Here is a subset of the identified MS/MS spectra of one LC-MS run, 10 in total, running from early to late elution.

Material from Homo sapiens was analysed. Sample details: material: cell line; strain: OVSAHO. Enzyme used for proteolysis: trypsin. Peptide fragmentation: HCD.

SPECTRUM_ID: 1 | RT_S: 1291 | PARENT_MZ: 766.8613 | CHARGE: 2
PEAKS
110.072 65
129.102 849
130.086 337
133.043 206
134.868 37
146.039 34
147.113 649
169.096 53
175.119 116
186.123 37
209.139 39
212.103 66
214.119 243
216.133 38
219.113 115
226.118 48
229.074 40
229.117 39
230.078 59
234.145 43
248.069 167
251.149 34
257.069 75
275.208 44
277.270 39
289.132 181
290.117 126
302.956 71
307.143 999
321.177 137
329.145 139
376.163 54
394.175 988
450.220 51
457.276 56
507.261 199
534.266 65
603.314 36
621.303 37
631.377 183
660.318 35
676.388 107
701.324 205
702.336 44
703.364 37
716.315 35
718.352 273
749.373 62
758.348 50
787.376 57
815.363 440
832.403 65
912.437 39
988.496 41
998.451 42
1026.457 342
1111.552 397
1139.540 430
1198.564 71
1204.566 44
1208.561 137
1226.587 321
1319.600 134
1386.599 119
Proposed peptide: VNDSERNPNLSC[Carbamidomethyl]K, probability 99%
Formula: C60H101N21O24S; Monoisotopic mass: 1531.7049 Da; Bonds covered: 10 of 12; Residues the ladder does not order: V1-N2, S4-E5
Interpreted peaks: 129.102 y1-H2O, 130.086 y1-NH3, 133.043 imm. C(cam), 147.113 y1, 186.123 a2, 212.103 internal-NP, 214.119 b2, 230.078 internal-ND, 248.069 internal-SC[Carbamidomethyl], 289.132 y2-H2O, 290.117 y2-NH3, 307.143 y2, 329.145 b3, 376.163 y3-H2O, 394.175 y3, 507.261 y4, 621.303 y5, 701.324 b6, 718.352 y6, 758.348 p-NH3²⁺, 815.363 b7, 832.403 y7, 988.496 y8, 1026.457 b9, 1111.552 a10, 1139.540 b10, 1204.566 y10, 1208.561 b11-H2O, 1226.587 b11, 1319.600 y11, 1386.599 b12

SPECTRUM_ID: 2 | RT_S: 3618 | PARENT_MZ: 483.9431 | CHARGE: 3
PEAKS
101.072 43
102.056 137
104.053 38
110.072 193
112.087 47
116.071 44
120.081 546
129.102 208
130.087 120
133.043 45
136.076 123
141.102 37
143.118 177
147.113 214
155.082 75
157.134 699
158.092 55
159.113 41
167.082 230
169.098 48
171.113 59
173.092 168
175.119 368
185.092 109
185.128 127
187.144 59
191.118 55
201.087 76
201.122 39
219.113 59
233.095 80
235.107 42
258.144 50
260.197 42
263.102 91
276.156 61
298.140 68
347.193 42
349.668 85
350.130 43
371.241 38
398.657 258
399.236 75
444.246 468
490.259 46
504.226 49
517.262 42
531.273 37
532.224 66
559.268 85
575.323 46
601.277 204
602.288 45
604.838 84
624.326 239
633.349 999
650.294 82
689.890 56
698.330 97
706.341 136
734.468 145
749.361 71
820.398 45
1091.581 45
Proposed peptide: ALGGC[Carbamidomethyl]TRPHVILR, probability 90%
Formula: C62H108N22O16S; Monoisotopic mass: 1448.8034 Da; Bonds covered: 5 of 12; Residues the ladder does not order: G4-R7, P8-L12
Interpreted peaks: 110.072 imm. H, 112.087 imm. R-NH3, 133.043 imm. C(cam), 157.134 a2, 158.092 y1-NH3, 175.119 y1, 185.128 b2, 604.838 y10²⁺, 633.349 y11²⁺, 689.890 y12²⁺, 734.468 y6

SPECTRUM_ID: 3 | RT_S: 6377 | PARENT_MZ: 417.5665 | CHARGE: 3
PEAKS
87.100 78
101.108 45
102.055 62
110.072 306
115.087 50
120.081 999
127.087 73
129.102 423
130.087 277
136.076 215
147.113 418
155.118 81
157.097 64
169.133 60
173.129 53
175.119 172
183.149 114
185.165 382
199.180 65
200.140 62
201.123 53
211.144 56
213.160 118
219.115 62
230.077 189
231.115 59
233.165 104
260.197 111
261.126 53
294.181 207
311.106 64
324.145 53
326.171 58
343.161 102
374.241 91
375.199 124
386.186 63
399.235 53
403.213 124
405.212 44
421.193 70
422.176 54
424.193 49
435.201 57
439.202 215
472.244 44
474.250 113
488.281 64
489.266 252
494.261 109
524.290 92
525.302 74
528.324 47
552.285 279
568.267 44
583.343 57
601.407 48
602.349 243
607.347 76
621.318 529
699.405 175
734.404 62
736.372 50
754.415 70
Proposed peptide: KYM[Oxidation]LPLDNLK, probability 99%
Formula: C57H95N13O16S; Monoisotopic mass: 1249.6740 Da; Bonds covered: 7 of 9; Residues the ladder does not order: K1-M3
Interpreted peaks: 101.108 a1, 129.102 y1-H2O, 130.087 y1-NH3, 136.076 imm. Y, 147.113 y1, 260.197 y2, 326.171 internal-PLD, 343.161 internal-LDN, 374.241 y3, 421.193 b3-H2O, 422.176 b3-NH3, 424.193 internal-YM[Oxidation]L, 439.202 b3, 472.244 y4-NH3, 489.266 y4, 524.290 a4, 552.285 b4, 602.349 y5, 699.405 y6

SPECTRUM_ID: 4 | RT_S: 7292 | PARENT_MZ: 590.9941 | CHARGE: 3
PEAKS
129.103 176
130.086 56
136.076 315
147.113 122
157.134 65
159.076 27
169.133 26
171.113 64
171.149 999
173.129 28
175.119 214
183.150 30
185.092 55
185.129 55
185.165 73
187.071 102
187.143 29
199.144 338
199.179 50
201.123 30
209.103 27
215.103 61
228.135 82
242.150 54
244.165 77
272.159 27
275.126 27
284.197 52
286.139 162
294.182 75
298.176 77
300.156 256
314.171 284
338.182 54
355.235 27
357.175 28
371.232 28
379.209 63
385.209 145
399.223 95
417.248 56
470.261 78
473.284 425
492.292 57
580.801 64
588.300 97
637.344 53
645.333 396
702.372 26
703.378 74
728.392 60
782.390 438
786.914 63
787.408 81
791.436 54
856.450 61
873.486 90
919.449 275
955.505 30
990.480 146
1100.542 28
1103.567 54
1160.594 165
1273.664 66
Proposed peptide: VVDAILGLAHHGN[Deamidated]GQLR, probability 98%
Formula: C77H127N25O23; Monoisotopic mass: 1769.9537 Da; Bonds covered: 12 of 16; Residues the ladder does not order: G12-N13, G14-L16
Interpreted peaks: 157.134 internal-AI-CO, 159.076 internal-DA-CO, 171.113 internal-LG, 171.149 a2, 175.119 y1, 185.129 internal-AI, 187.071 internal-DA, 199.144 b2, 209.103 internal-AH, 215.103 internal-VD, 242.150 internal-QL, 275.126 internal-HH, 284.197 internal-ILG, 286.139 internal-VDA, 300.156 internal-DAI, 314.171 b3, 355.235 internal-AILG, 379.209 internal-GLAH, 385.209 b4, 399.223 internal-VDAI, 473.284 y4, 580.801 y11²⁺, 637.344 y12²⁺, 645.333 y6, 782.390 y7, 786.914 y15²⁺, 919.449 y8, 990.480 y9, 1103.567 y10, 1160.594 y11, 1273.664 y12

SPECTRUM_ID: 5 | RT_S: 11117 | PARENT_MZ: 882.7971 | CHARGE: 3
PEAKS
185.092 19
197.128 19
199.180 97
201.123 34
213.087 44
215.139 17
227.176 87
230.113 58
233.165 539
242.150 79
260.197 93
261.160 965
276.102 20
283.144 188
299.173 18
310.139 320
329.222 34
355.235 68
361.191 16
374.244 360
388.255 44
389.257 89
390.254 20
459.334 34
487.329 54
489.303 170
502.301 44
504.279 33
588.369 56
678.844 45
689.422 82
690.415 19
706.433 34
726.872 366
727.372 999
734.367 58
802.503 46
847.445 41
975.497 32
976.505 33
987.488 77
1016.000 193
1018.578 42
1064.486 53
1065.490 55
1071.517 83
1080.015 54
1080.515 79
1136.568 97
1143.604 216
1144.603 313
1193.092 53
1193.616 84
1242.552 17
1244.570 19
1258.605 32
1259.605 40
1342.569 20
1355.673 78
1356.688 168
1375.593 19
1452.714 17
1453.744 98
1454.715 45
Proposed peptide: LFILQGPEEDREAESELTVTQLK with an M+1 precursor, probability 90%
Formula: C116H189N29O41; Monoisotopic mass: 2644.3596 Da; Bonds covered: 12 of 22; Residues the ladder does not order: L1-F2, P7-E14, S15-E16, L22-K23
Interpreted peaks: 197.128 internal-LT-H2O, 199.180 internal-IL-CO, 201.123 internal-TV, 215.139 internal-LT, 227.176 internal-IL, 230.113 internal-TQ, 233.165 a2, 242.150 internal-LQ, 260.197 y2, 261.160 b2, 299.173 internal-LQG, 355.235 internal-ILQ, 374.244 b3, 388.255 y3, 459.334 a4, 487.329 b4, 489.303 y4, 502.301 internal-FILQ, 588.369 y5, 689.422 y6, 802.503 y7, 987.488 y17²⁺, 1016.000 y18²⁺, 1018.578 y9, 1071.517 y19-NH3²⁺, 1136.568 y20²⁺

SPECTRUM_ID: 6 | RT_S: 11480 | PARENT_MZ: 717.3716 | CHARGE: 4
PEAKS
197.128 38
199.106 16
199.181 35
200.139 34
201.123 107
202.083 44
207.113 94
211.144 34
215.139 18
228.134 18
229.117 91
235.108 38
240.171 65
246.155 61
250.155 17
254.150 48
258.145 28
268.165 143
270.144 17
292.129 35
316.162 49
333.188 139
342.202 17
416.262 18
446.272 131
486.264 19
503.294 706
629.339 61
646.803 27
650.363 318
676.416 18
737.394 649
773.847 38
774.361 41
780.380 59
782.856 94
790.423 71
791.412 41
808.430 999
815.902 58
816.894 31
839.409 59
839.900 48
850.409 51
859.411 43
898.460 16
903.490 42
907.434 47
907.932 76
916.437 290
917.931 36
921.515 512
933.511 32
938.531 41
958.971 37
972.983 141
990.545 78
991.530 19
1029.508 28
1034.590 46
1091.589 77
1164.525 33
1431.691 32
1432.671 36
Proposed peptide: GPLPLSSQHRGDADQASNILASFGLSAR with an M+1 precursor, probability 90%
Formula: C122H197N39O41; Monoisotopic mass: 2864.4529 Da; Bonds covered: 14 of 27; Residues the ladder does not order: G1-L3, P4-D14, A27-R28
Interpreted peaks: 200.139 internal-NI-CO, 201.123 internal-LS, 202.083 internal-SN, 207.113 internal-SF-CO, 211.144 internal-PL, 228.134 internal-NI, 235.108 internal-SF, 240.171 a3, 246.155 y2, 250.155 b3-H2O, 258.145 internal-GLS, 268.165 b3, 292.129 internal-SFG, 316.162 y3-NH3, 333.188 y3, 446.272 y4, 486.264 y5-NH3, 503.294 y5, 650.363 y6, 737.394 y7, 780.380 b15²⁺, 790.423 y8-H2O, 791.412 y8-NH3, 808.430 y8, 815.902 b16²⁺, 850.409 b17-H2O²⁺, 859.411 b17²⁺, 907.434 b18-H2O²⁺, 907.932 b18-NH3²⁺, 916.437 b18²⁺, 921.515 y9, 972.983 b19²⁺, 1034.590 y10, 1431.691 b14

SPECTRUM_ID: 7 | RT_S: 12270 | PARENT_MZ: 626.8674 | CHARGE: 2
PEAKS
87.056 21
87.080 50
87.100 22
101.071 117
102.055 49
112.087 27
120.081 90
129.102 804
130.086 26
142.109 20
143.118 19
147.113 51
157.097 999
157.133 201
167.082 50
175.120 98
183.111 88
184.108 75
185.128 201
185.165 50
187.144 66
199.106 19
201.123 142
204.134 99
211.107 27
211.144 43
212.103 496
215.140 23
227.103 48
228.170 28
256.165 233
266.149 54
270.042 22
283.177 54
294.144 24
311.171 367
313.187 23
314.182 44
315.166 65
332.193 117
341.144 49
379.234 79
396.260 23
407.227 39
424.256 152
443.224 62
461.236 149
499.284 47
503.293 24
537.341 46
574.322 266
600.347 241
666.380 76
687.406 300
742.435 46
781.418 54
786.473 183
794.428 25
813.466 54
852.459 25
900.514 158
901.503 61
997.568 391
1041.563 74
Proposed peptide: [Carbamyl]-IVPNVLLEQGK, probability 99%
Formula: C56H97N15O17; Monoisotopic mass: 1251.7187 Da; Bonds covered: 10 of 10; Residues the ladder does not order: none
Interpreted peaks: 87.056 imm. N, 101.071 imm. Q, 102.055 imm. E, 129.102 a1, 130.086 y1-NH3, 147.113 y1, 157.097 b1, 184.108 internal-PN-CO, 204.134 y2, 212.103 internal-PN, 228.170 a2, 256.165 b2, 311.171 internal-VPN, 314.182 y3-H2O, 315.166 y3-NH3, 332.193 y3, 424.256 internal-PNVL, 443.224 y4-H2O, 461.236 y4, 499.284 y9²⁺, 537.341 internal-PNVLL, 574.322 y5, 666.380 internal-PNVLLE, 687.406 y6, 786.473 y7, 900.514 y8, 997.568 y9

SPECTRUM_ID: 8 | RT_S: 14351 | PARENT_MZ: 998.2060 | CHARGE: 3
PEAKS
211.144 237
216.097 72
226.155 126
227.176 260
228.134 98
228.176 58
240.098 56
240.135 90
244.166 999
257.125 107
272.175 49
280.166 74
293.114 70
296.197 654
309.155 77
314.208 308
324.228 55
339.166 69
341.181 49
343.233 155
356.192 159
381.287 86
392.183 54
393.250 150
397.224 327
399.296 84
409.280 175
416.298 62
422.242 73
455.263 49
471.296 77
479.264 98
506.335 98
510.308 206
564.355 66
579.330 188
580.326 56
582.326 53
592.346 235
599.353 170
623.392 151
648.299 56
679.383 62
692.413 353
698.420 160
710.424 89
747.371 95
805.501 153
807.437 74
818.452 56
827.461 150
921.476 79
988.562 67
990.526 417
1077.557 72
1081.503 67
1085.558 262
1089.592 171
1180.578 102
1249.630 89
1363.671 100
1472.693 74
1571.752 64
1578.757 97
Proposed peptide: ILSIPIWPPNLGISQNC[Carbamidomethyl]VYEVQQVPK, probability 98%
Formula: C138H218N34O38S; Monoisotopic mass: 2991.5892 Da; Bonds covered: 14 of 25; Residues the ladder does not order: I4-W7, P8-I13, S14-Q15, P25-K26
Interpreted peaks: 211.144 internal-IP, 216.097 internal-SQ, 226.155 y2-H2O, 227.176 b2, 228.134 internal-NL, 244.166 y2, 257.125 internal-QQ, 293.114 internal-YE, 296.197 b3-H2O, 309.155 internal-PPN, 314.208 b3, 324.228 internal-IPI, 343.233 y3, 356.192 internal-VQQ, 392.183 internal-VYE, 397.224 internal-PIW, 409.280 b4-H2O, 422.242 internal-PPNL, 455.263 internal-VQQV, 471.296 y4, 479.264 internal-PPNLG, 506.335 b5-H2O, 510.308 internal-IPIW, 582.326 y5-NH3, 592.346 internal-PPNLGI, 599.353 y5, 698.420 y6, 805.501 b7-H2O, 827.461 y7, 990.526 y8, 1085.558 y19²⁺, 1089.592 y9, 1249.630 y10, 1363.671 y11, 1578.757 y13

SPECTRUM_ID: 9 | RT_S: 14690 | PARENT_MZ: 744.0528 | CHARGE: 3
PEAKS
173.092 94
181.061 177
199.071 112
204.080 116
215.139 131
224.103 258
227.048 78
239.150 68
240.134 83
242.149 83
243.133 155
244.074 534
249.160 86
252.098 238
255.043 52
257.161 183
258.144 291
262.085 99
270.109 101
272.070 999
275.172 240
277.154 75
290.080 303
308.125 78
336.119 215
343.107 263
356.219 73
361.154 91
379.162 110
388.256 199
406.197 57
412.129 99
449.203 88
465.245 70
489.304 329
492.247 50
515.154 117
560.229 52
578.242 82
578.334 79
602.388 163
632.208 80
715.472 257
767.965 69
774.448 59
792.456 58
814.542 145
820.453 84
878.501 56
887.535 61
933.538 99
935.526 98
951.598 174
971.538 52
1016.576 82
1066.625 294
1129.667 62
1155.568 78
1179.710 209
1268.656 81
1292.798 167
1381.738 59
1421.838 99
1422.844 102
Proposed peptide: EC[Carbamidomethyl]AN[Deamidated]GYLELLDHVLLTLQK, probability 99%
Formula: C99H160N24O32S; Monoisotopic mass: 2229.1351 Da; Bonds covered: 14 of 18; Residues the ladder does not order: E1-C2, N4-Y6, Q18-K19
Interpreted peaks: 215.139 internal-LT, 242.149 internal-LQ, 243.133 internal-LE, 249.160 internal-YL-CO, 257.161 y2-H2O, 258.144 y2-NH3, 262.085 a2, 272.070 b2-H2O, 275.172 y2, 277.154 internal-YL, 290.080 b2, 336.119 internal-N[Deamidated]GY, 343.107 b3-H2O, 356.219 internal-LEL, 388.256 y3, 406.197 internal-YLE, 449.203 internal-N[Deamidated]GYL, 465.245 internal-LDHV, 489.304 y4, 515.154 b5-H2O, 602.388 y5, 715.472 y6, 767.965 y13²⁺, 814.542 y7, 935.526 y16²⁺, 951.598 y8, 1066.625 y9, 1179.710 y10, 1292.798 y11, 1421.838 y12, 1422.844 y12 13C

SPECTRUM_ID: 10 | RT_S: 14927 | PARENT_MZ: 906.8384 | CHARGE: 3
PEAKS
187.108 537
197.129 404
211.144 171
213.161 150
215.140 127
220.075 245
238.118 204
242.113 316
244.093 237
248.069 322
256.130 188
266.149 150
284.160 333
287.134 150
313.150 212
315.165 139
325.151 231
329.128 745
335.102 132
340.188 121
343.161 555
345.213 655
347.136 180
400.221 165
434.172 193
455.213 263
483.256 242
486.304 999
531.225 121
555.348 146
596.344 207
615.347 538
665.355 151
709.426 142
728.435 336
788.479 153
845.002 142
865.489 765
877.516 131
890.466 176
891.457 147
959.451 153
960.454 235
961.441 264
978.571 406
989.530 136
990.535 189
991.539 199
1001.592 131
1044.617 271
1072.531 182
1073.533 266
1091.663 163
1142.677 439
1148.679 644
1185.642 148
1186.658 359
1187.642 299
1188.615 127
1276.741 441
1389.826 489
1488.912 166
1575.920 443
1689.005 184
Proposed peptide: VSC[Carbamidomethyl]SPVSAQLLSVLQGLLHLEPTLR with an M+1 precursor, probability 90%
Formula: C120H205N33O36S; Monoisotopic mass: 2716.4946 Da; Bonds covered: 17 of 24; Residues the ladder does not order: V1-S2, S7-L10, P22-R25
Interpreted peaks: 187.108 b2, 197.129 internal-PV, 213.161 internal-VL, 215.140 internal-TL, 220.075 internal-SC[Carbamidomethyl]-CO, 248.069 internal-SC[Carbamidomethyl], 266.149 internal-SPV-H2O, 284.160 internal-SPV, 287.134 internal-SAQ, 329.128 b3-H2O, 335.102 internal-SC[Carbamidomethyl]S, 340.188 internal-LEP, 347.136 b3, 400.221 internal-SAQL, 434.172 b4, 483.256 internal-PVSAQ, 486.304 y4, 531.225 b5, 596.344 internal-PVSAQL, 615.347 y5, 728.435 y6, 788.479 y14²⁺, 845.002 y15²⁺, 865.489 y7, 978.571 y8, 1044.617 y19²⁺, 1091.663 y9, 1142.677 y21²⁺, 1148.679 y10, 1276.741 y11, 1389.826 y12, 1488.912 y13, 1575.920 y14, 1689.005 y15